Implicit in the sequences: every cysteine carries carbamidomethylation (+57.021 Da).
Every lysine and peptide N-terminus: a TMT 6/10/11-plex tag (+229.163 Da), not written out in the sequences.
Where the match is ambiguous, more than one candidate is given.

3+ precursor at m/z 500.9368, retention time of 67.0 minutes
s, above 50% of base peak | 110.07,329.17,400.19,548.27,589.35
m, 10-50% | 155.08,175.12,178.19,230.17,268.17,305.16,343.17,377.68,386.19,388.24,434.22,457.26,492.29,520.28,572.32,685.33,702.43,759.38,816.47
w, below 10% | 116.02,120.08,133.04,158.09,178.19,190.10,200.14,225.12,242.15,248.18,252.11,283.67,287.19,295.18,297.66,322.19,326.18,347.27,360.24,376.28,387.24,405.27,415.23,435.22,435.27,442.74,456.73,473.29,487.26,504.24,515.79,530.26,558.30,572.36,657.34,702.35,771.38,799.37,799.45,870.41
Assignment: GTCHNLPGLFR, very strong
Mods: only the fixed ones; Calculated mass: 1499.7870 Da; Intensity explained: 66%; Bonds covered: 10 of 10; Source protein: Fibrillin-1 (FBN1, P35555); Residues: 1459-1469; Species: Homo sapiens; Neutral mass: 1499.789 Da; Peptide ends: one end was not made by the enzyme
What each peak is: y1 = 175.12 | y2 = 322.19 | y3 = 435.27 | y4 = 492.29 | y5 = 589.35 | y5++ = 295.18 | y6 = 702.43 | y7 = 816.47 | b1 = 287.19 | b2 = 388.24 | b3 = 548.27 | b4 = 685.33 | b4++ = 343.17 | b5 = 799.37 | b5++ = 400.19 | b6++ = 456.73 | y1-NH3 = 158.09 | y2-NH3 = 305.16 | y5-NH3 = 572.32 | y7-NH3 = 799.45 | b3-H2O = 530.26 | a2 = 360.24 | a3 = 520.28 | a4 = 657.34 | a5 = 771.38 | int PG = 155.08 | int HN = 252.11 | int LPG = 268.17 | int PGLF = 415.23 | imm(H) = 110.07 | imm(F) = 120.08 | imm(C(cam)) = 133.04 | tag ion = 230.17

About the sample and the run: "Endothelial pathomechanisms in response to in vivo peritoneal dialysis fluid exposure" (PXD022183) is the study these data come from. Source species: Homo sapiens. Protease used: trypsin. Setup: Q Exactive, HCD.